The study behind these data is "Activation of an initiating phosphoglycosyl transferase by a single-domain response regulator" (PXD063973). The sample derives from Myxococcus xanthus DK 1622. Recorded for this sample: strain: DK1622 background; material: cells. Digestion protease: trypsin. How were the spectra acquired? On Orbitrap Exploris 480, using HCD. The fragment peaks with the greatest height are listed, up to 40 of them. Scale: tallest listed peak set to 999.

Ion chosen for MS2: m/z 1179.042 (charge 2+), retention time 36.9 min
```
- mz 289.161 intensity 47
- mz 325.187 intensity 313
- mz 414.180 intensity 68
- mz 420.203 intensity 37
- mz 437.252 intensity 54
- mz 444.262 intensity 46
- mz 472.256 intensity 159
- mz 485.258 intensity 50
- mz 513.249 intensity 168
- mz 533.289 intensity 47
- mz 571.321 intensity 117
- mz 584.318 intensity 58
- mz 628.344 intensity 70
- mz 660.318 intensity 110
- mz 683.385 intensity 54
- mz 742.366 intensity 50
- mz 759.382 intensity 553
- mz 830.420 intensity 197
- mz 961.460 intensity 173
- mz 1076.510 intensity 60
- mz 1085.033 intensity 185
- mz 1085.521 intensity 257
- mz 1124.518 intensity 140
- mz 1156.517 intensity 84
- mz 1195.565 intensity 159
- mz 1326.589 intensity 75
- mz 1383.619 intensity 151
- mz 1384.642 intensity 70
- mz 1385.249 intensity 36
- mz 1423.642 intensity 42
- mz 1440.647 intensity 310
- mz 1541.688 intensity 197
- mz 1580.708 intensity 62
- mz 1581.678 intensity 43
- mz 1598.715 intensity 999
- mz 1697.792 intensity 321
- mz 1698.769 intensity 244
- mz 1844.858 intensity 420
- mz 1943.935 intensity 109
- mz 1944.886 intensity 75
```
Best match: GMPQVFVGTGGMAYMAPELMNR - 90%
Modifications: none | Chemical formula: C102H161N27O29S4 | Calculated monoisotopic mass: 2356.0836 Da | Explained intensity: 85% | Protein's organism: Myxococcus xanthus | Neutral mass: 2356.069 Da
Assignments: y2 (289.161); int(PQV) (325.187); b4 (414.180); y3 (420.203); int(PQVF) (472.256); a5 (485.258); b5 (513.249); y4 (533.289); int(PQVFV) (571.321); int(PQVFVG) (628.344); b6 (660.318); b7-NH3 (742.366); b7 (759.382); y7 (830.420); y8 (961.460); y20-NH3(2+) (1076.510); y20(2+) (1085.033); y9 (1124.518); y10 (1195.565); y11 (1326.589); y12 (1383.619); y13-NH3 (1423.642); y13 (1440.647); y14 (1541.688); b16-H2O (1580.708); b16-NH3 (1581.678); b16 (1598.715); y16 (1697.792); y17 (1844.858); y18 (1943.935)